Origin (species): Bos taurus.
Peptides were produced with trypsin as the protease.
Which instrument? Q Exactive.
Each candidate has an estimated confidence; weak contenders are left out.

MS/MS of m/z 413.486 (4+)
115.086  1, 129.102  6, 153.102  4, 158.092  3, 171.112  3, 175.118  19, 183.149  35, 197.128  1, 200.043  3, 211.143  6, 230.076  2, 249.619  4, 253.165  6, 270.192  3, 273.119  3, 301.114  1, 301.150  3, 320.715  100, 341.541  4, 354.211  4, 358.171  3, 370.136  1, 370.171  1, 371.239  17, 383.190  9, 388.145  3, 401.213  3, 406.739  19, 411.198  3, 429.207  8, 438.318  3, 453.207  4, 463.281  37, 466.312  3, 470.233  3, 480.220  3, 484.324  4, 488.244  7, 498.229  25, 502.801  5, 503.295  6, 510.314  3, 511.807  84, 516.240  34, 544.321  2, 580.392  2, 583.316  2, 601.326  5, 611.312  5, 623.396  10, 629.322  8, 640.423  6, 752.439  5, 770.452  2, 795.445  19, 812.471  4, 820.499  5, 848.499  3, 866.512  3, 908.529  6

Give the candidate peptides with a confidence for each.
1. KGDGASLPIGDLRPVR (0.99)

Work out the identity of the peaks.
  175.118 y1
  371.239 y3
  640.423 y5
  320.715 y5²⁺
  812.471 y7
  406.739 y7²⁺
  463.281 y8²⁺
  511.807 y9²⁺
  341.541 y9³⁺
  301.150 b3
  358.171 b4
  429.207 b5
  516.240 b6
  629.322 b7
  158.092 y1-NH3
  354.211 y3-NH3
  510.314 y4-NH3
  623.396 y5-NH3
  795.445 y7-NH3
  908.529 y8-NH3
  502.801 y9-H2O²⁺
  503.295 y9-NH3²⁺
  411.198 b5-H2O
  498.229 b6-H2O
  249.619 b6-H2O²⁺
  611.312 b7-H2O
  401.213 a5
  488.244 a6
  601.326 a7
  171.112 internal-IG
  183.149 internal-LP-CO
  197.128 internal-PV
  211.143 internal-LP
  230.076 internal-GDG
  270.192 internal-LR
  301.114 internal-GDGA
  383.190 internal-PIGD
  466.312 internal-LRPV

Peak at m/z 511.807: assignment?
Identity of m/z 511.807: y9²⁺ - the last 9 residues (PIGDLRPVR), charge 2+.

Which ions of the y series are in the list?
y1, y3, y5, y7, y8 and y9.